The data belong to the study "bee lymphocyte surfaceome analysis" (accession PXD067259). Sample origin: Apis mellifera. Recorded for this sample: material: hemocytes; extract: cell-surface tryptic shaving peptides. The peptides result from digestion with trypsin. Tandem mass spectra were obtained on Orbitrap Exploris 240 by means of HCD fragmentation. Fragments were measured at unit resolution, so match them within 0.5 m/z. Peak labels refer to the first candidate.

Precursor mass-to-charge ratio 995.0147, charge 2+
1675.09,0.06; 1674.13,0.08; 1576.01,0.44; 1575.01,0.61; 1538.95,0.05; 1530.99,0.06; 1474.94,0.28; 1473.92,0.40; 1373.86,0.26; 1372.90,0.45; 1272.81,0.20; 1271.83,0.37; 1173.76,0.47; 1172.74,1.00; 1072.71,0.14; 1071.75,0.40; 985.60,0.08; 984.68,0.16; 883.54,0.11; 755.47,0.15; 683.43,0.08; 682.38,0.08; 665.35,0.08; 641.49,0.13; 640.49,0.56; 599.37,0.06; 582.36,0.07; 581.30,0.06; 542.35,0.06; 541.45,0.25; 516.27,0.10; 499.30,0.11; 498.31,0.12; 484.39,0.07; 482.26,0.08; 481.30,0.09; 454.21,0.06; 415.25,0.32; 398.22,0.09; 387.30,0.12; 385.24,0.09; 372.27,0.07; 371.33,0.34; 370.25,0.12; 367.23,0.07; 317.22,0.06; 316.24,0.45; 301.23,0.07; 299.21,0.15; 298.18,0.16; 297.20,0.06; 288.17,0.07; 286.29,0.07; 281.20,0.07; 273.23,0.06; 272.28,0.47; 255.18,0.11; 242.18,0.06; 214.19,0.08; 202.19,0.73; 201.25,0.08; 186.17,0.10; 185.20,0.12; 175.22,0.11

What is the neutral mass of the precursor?
1988.015 Da, i.e. (m/z − 1.00728) × 2.

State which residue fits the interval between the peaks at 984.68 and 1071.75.
The two peaks differ by 87.07; this matches serine (S), residue mass 87.03.

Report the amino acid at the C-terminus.
Arginine (R)

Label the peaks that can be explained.
y1 175.22
y2 272.28
y3 371.33
y4 484.39
y5 541.45
y6 640.49
y7 755.47
y8 883.54
y9 984.68
y10 1071.75
y11 1172.74
y12 1271.83
y13 1372.90
y14 1473.92
y15 1575.01
y16 1674.13
b2 202.19
b3 316.24
b4 415.25
b5 516.27
y2-NH3 255.18
b2-NH3 185.20
b3-H2O 298.18
b4-NH3 398.22
b5-H2O 498.31
b6-H2O 599.37
a3 288.17
a4 387.30
y3 isotope 372.27
y5 isotope 542.35
y6 isotope 641.49
y9 isotope 985.60
y10 isotope 1072.71
y11 isotope 1173.76
y12 isotope 1272.81
y13 isotope 1373.86
y14 isotope 1474.94
y15 isotope 1576.01
y16 isotope 1675.09

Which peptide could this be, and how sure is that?
NSNVTTTVTSTQDVGIVPR
Confidence: 99%

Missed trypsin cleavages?
No, none.

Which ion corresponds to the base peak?
It is y11 at m/z 1172.74: the last 11 residues (TSTQDVGIVPR), charge 1+.